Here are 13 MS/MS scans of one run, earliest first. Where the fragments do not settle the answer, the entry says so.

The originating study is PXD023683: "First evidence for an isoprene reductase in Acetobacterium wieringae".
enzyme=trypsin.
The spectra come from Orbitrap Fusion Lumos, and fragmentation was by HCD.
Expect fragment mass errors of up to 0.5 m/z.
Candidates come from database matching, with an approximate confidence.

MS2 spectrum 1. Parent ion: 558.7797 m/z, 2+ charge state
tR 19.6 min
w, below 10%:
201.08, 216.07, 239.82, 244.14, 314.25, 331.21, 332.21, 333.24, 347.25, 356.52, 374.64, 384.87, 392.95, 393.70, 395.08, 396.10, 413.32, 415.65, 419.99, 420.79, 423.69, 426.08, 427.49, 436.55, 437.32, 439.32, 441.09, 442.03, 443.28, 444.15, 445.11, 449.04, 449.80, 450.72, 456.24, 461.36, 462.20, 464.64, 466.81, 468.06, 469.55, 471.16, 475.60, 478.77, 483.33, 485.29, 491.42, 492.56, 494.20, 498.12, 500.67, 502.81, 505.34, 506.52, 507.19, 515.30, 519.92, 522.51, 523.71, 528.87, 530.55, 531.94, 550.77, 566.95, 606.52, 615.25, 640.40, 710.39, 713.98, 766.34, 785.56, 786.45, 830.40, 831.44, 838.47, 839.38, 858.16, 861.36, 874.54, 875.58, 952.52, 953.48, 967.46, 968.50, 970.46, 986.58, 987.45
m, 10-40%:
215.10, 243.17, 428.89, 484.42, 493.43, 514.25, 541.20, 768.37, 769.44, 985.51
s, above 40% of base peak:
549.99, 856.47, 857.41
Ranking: no peptide assigned

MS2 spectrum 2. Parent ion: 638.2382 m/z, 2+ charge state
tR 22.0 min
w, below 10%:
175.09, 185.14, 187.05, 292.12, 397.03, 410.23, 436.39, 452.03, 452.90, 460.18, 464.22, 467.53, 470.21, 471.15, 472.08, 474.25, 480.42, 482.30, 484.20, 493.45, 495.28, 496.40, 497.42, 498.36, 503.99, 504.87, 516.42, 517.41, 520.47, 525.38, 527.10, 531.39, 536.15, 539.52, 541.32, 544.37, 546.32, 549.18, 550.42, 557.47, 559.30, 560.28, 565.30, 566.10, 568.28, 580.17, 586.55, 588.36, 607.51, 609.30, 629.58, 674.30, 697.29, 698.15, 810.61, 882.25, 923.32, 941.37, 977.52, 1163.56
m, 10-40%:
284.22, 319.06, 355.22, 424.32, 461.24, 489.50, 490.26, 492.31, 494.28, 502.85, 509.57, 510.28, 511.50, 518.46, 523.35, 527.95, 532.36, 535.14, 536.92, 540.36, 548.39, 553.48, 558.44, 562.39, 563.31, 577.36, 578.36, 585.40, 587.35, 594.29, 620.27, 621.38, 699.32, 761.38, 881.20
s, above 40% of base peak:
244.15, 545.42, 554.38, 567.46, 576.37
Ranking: unknown

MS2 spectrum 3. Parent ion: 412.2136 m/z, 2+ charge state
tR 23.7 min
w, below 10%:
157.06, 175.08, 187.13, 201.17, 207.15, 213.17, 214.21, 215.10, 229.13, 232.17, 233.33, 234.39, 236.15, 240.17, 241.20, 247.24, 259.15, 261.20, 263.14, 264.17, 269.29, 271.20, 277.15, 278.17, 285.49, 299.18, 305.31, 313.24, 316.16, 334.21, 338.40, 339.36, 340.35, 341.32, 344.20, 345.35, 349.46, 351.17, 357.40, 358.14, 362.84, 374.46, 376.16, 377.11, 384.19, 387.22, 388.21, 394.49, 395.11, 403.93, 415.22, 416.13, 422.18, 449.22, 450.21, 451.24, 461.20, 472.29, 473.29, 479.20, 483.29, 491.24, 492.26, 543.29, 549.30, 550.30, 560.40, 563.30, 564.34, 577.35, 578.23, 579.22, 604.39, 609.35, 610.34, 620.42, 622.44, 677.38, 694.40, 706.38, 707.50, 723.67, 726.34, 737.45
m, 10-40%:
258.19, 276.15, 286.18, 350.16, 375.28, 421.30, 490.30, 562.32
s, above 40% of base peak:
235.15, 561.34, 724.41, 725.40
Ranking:
1) VYADVEK (fairly confident)
Annotation:
mz,ion
235.15,a2
258.19,y2-H2O
263.14,b2
276.15,y2
375.28,y3
376.16,y3+i
449.22,b4
490.30,y4
491.24,y4+i
543.29,y5-H2O
561.34,y5
562.32,y5+i
677.38,b6
706.38,y6-H2O
707.50,y6-H2O+i
724.41,y6
725.40,y6+i

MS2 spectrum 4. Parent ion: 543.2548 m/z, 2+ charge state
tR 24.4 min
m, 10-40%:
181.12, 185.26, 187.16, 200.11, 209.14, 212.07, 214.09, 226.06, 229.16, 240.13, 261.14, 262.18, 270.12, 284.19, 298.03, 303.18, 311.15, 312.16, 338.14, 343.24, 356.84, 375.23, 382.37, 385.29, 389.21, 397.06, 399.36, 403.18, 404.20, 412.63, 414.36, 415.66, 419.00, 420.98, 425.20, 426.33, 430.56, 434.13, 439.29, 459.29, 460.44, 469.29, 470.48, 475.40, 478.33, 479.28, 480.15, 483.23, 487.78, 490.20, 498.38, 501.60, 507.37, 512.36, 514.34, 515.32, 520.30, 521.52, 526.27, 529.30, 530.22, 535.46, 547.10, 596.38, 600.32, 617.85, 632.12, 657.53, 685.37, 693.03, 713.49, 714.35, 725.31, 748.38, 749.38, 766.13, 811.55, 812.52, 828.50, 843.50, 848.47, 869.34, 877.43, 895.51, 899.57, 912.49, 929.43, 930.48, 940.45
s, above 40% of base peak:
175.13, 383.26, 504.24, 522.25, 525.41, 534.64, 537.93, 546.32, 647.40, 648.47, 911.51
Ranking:
1) (pyro)-QPETTYAHR (fairly confident)
Annotation:
mz,ion
175.13,y1
181.12,a2
209.14,b2
312.16,y2
338.14,b3
383.26,y3
439.29,b4 or y7^2
522.25,b5-H2O
529.30,y4-NH3
534.64,precursor-H2O^2
546.32,y4
647.40,y5
748.38,y6
877.43,y7
911.51,b8
912.49,b8+i

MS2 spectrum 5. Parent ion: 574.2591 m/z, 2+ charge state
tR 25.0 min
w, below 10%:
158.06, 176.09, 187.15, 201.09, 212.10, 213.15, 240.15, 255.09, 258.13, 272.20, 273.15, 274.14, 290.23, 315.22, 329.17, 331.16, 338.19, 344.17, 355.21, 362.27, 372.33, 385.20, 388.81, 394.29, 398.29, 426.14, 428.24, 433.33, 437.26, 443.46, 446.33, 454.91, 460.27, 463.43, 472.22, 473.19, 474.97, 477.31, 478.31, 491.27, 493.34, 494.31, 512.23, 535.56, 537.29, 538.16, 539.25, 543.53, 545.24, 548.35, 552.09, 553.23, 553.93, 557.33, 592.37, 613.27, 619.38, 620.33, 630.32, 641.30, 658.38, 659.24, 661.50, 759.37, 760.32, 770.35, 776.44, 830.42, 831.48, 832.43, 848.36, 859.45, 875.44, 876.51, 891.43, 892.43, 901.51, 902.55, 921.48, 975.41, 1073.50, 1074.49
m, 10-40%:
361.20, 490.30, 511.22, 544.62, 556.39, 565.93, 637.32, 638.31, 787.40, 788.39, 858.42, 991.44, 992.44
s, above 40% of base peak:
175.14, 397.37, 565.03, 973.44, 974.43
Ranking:
1) (pyro)-QQDRFEADR (confident)
Annotation:
mz,ion
158.06,y1-NH3
175.14,y1
212.10,a2
240.15,b2
272.20,y2-H2O
273.15,y2-NH3
290.23,y2
338.19,b3-NH3
344.17,y3-NH3
355.21,b3
361.20,y3
362.27,y3+i
397.37,y6^2
472.22,y4-H2O
490.30,y4
491.27,y4+i
493.34,b4-H2O
494.31,b4-NH3
511.22,b4
512.23,b4+i
565.03,precursor-H2O^2
619.38,y5-H2O
637.32,y5
638.31,y5+i
641.30,b5-NH3
658.38,b5
770.35,b6-NH3
776.44,y6-NH3
787.40,b6
788.39,b6+i
858.42,b7
859.45,b7+i
891.43,y7-NH3
892.43,y7-NH3+i
973.44,b8
974.43,b8+i

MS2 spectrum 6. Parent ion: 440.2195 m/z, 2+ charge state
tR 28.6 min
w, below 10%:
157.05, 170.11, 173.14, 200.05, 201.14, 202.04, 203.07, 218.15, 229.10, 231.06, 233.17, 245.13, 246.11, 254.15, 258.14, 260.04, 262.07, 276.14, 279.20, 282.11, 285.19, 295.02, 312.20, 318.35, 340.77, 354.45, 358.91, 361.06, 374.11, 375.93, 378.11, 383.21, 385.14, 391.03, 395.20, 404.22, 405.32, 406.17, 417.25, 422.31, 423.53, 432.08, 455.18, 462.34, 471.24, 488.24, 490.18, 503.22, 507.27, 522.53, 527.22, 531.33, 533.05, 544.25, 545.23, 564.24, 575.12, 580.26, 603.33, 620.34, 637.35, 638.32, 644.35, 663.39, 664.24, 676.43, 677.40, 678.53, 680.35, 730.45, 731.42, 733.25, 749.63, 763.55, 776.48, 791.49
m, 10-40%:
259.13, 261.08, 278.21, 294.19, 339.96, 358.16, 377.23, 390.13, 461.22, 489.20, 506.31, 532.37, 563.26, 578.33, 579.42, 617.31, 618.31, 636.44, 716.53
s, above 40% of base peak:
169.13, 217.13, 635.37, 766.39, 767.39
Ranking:
1) LMEEVMK (fairly confident)
Annotation:
mz,ion
217.13,a2
245.13,b2
261.08,y2-NH3
278.21,y2
377.23,y3
378.11,y3+i
503.22,b4
506.31,y4
507.27,y4+i
617.31,y5-H2O
635.37,y5
636.44,y5+i
766.39,y6
767.39,y6+i

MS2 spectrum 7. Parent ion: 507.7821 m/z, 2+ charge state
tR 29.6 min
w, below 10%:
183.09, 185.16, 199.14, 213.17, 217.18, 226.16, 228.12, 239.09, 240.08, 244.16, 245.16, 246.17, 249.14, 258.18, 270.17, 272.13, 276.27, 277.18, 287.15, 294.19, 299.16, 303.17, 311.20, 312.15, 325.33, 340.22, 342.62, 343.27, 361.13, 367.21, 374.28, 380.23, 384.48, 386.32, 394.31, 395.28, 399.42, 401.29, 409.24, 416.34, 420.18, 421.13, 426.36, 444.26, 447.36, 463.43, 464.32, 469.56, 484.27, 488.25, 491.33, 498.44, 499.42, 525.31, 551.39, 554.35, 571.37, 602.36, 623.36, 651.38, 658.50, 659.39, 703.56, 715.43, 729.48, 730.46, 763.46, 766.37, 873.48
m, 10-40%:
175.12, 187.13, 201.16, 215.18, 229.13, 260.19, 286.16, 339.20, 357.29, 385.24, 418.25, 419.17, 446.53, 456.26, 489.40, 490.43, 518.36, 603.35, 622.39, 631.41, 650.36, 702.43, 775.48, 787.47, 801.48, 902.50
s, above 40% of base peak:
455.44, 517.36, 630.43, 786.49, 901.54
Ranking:
1) IDGVIVGADR (confident)
Annotation:
mz,ion
175.12,y1
201.16,a2
229.13,b2
258.18,a3
272.13,y2-H2O
286.16,b3
357.29,a4
361.13,y3
367.21,b4-H2O
385.24,b4
386.32,b4+i
418.25,y4
419.17,y4+i
517.36,y5
518.36,y5+i
630.43,y6
631.41,y6+i
729.48,y7
730.46,y7+i
786.49,y8
787.47,y8+i
901.54,y9
902.50,y9+i

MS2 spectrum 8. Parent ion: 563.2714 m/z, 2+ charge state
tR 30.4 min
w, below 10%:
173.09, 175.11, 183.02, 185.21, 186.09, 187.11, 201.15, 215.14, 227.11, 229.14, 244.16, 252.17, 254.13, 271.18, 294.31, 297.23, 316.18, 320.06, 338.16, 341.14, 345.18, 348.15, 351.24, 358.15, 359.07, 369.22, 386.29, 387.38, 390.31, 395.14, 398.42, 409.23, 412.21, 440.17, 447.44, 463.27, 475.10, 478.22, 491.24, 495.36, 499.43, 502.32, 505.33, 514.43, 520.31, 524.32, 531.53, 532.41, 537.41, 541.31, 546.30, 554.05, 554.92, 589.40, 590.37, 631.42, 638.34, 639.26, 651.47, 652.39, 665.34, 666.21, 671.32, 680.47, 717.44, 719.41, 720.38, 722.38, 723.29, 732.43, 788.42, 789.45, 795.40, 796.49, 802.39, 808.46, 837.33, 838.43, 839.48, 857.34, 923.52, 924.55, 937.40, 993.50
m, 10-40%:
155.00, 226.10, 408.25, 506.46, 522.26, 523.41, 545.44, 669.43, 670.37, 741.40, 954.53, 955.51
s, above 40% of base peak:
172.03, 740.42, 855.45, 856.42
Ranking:
1) GNVDAFNGGFK (confident)
Annotation:
mz,ion
155.00,b2-NH3
172.03,b2
254.13,b3-NH3
271.18,b3
294.31,y2
351.24,y3
369.22,b4-NH3
386.29,b4
408.25,y4
409.23,y4+i
440.17,b5-NH3
505.33,y5-NH3
522.26,y5
652.39,y6-NH3
669.43,y6
670.37,y6+i
740.42,y7
741.40,y7+i
837.33,y8-H2O
855.45,y8
856.42,y8+i
954.53,y9
955.51,y9+i

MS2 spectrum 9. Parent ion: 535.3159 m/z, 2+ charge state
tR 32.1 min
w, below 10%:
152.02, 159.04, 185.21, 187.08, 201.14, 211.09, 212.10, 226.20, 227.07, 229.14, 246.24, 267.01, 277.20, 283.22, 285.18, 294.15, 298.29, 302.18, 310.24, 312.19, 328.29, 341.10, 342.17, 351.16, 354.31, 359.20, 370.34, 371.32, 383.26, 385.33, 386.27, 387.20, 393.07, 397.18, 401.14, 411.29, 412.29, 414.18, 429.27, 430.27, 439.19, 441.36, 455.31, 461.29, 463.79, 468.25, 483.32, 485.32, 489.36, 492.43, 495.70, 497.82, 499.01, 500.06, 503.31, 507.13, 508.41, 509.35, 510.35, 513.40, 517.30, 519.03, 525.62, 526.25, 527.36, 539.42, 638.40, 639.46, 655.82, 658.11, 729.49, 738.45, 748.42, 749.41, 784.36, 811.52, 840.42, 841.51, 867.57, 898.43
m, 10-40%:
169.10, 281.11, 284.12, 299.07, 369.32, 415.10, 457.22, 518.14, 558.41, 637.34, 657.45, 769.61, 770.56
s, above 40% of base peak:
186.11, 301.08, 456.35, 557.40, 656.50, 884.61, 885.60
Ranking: no confident match

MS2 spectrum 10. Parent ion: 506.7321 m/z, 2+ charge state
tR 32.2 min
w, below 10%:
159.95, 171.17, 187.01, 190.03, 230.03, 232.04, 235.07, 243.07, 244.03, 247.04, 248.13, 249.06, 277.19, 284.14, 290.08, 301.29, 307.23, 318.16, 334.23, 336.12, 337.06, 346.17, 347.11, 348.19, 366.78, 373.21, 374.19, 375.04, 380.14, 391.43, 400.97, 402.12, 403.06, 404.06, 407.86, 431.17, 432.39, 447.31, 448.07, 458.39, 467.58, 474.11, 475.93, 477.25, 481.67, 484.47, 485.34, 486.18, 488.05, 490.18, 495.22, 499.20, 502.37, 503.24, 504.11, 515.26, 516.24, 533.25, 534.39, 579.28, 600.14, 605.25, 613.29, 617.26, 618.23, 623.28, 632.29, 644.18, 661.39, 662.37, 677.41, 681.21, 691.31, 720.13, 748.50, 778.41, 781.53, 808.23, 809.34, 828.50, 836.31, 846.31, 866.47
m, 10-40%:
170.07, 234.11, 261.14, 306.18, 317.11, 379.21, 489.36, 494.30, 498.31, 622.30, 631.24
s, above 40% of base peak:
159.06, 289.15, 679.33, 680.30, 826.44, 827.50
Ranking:
1) WFGQDMTK (confident)
Annotation:
mz,ion
248.13,y2
306.18,a2
317.11,b2-NH3
334.23,b2
373.21,b3-H2O
379.21,y3
380.14,y3+i
477.25,y4-NH3
494.30,y4
495.22,y4+i
605.25,y5-NH3
617.26,b5-NH3
618.23,b5-NH3+i
622.30,y5
623.28,y5+i
679.33,y6
680.30,y6+i
826.44,y7
827.50,y7+i

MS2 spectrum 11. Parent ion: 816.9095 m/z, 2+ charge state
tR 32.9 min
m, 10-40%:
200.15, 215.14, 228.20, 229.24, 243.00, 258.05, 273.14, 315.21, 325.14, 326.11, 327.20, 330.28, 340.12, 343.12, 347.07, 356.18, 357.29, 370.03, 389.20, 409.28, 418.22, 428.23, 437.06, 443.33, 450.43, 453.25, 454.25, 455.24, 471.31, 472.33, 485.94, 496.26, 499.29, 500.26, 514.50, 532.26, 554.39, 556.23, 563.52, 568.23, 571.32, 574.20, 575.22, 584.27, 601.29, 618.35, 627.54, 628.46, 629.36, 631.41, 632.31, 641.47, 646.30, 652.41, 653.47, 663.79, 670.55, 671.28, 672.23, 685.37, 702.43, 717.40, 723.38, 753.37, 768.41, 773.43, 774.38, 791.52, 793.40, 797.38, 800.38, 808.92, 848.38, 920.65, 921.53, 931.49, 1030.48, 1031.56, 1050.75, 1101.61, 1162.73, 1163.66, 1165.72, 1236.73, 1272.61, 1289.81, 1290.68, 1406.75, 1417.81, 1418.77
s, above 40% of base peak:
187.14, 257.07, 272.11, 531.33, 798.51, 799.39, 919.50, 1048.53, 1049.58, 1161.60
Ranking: not identified

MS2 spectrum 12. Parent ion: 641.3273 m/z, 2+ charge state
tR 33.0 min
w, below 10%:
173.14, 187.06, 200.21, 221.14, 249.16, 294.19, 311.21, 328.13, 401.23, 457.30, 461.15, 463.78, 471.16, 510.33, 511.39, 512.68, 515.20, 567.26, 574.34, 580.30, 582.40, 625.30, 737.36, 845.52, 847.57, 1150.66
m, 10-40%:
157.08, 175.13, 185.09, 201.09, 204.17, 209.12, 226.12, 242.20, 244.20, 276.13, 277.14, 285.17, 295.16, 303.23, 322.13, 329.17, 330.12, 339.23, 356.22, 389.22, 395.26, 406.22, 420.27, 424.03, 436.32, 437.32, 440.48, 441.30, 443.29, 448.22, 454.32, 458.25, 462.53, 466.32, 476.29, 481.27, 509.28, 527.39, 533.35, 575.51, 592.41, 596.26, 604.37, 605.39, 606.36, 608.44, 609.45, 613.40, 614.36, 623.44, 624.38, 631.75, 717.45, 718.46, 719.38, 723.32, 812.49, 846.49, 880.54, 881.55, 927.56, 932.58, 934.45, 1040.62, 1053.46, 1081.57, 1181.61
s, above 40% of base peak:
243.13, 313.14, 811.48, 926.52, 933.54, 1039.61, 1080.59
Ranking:
1) NQIDPTFYVGK (confident)
Annotation:
mz,ion
204.17,y2
226.12,b2-NH3
243.13,b2
303.23,y3
339.23,b3-NH3
356.22,b3
406.22,y7^2
443.29,a4
454.32,b4-NH3
463.78,y8^2
466.32,y4
471.16,b4
613.40,y5
811.48,y7
812.49,y7+i
926.52,y8
927.56,y8+i
1039.61,y9
1040.62,y9+i
1150.66,y10-NH3

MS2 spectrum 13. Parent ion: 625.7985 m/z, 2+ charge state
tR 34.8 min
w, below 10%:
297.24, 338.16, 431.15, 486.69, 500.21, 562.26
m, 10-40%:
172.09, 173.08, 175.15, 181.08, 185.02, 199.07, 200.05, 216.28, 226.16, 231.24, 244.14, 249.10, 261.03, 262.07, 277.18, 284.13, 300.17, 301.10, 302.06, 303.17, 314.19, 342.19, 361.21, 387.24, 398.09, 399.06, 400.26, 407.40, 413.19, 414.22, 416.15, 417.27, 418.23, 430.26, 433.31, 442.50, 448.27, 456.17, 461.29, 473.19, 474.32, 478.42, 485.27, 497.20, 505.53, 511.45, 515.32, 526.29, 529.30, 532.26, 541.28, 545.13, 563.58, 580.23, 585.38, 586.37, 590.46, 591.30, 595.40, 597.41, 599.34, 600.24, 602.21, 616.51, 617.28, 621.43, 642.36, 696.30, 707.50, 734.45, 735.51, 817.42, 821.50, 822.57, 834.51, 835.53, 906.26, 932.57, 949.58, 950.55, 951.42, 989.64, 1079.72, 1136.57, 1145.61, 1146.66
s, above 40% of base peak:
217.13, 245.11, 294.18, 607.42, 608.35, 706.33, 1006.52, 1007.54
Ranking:
1) DEGDQVEAIFK (confident)
Annotation:
mz,ion
217.13,a2
245.11,b2
277.18,y2-NH3
284.13,b3-H2O
294.18,y2
399.06,b4-H2O
407.40,y3
417.27,b4
418.23,b4+i
461.29,y4-NH3
478.42,y4
545.13,b5
607.42,y5
608.35,y5+i
706.33,y6
707.50,y6+i
834.51,y7
835.53,y7+i
949.58,y8
1006.52,y9
1007.54,y9+i